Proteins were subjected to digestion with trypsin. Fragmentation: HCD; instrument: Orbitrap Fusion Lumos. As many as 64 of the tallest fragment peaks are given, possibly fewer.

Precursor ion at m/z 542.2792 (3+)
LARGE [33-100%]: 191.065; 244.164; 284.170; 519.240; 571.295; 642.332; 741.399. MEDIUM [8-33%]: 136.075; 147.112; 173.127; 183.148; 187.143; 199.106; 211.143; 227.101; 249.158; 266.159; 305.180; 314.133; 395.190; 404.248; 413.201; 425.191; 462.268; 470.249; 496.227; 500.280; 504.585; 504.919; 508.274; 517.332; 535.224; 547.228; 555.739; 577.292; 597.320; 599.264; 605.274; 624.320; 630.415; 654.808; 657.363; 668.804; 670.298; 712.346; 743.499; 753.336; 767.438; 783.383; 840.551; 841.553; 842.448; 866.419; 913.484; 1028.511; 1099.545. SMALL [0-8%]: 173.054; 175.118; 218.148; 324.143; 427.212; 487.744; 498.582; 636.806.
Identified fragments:
y1	147.112
a2	183.148
PE-28 internal	199.106
b2	211.143
PE internal	227.101
y2-18	266.159
y2	284.170
PES internal	314.133
WH internal	324.143
PESV internal	413.201
TWH internal	425.191
b4	427.212
y3	470.249
ATWH internal	496.227
y14(3+)	504.585
y14(3+) isotope	504.919
b5-18	508.274
y4	571.295
b6	597.320
PESVAD internal	599.264
y5-18	624.320
y5	642.332
b7	712.346
y6	741.399
b8	783.383
y7	842.448
b9-18	866.419
y8	913.484
y9	1028.511
y10	1099.545
Possible identities:
- LPESVADATVATWHK (prob. 99%)
Modifications: none
Elemental formula: C73H113N19O23
Mass error: -6.1 ppm
Precursor neutral mass: 1623.816 Da
Termini: one end was not made by the enzyme
Stretches of unproven order: E3-S4